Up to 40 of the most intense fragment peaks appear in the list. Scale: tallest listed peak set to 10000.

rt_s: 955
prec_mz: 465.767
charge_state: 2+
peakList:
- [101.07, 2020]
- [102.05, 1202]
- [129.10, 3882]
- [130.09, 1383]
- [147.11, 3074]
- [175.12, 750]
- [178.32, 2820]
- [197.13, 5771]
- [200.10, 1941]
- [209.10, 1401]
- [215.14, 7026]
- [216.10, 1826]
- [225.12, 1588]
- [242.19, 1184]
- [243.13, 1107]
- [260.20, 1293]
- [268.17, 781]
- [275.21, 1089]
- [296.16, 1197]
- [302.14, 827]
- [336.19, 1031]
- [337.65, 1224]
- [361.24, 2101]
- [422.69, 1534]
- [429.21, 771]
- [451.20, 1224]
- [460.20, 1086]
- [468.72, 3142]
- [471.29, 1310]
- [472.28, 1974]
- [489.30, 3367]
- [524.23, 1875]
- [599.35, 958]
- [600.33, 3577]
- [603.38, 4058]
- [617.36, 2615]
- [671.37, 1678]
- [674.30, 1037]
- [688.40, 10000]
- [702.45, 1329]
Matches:
  ELAQQTIK | 50%
  ELAQQTLK | 50%
Explained peaks (first sequence):
| m/z | ion |
|---|---|
| 101.07 | Q immonium |
| 102.05 | a1 |
| 129.10 | y1-18 |
| 130.09 | y1-17 |
| 147.11 | y1 |
| 200.10 | int. AQ |
| 215.14 | a2 |
| 225.12 | b2-18 |
| 242.19 | y2-18 |
| 243.13 | b2 |
| 260.20 | y2 |
| 296.16 | b3-18 |
| 336.19 | y6-17^2 |
| 361.24 | y3 |
| 429.21 | int. AQQT |
| 471.29 | y4-18 |
| 472.28 | y4-17 |
| 489.30 | y4 |
| 599.35 | y5-18 |
| 600.33 | y5-17 |
| 617.36 | y5 |
| 671.37 | y6-17 |
| 688.40 | y6 |

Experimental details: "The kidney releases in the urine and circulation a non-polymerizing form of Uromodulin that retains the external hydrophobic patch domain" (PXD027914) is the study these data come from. Sample conditions: organism: Homo sapiens; method: Orbitrap Fusion Lumos, trypsin digest, EThcD. The proteins were cleaved with trypsin. Fragmented by HCD.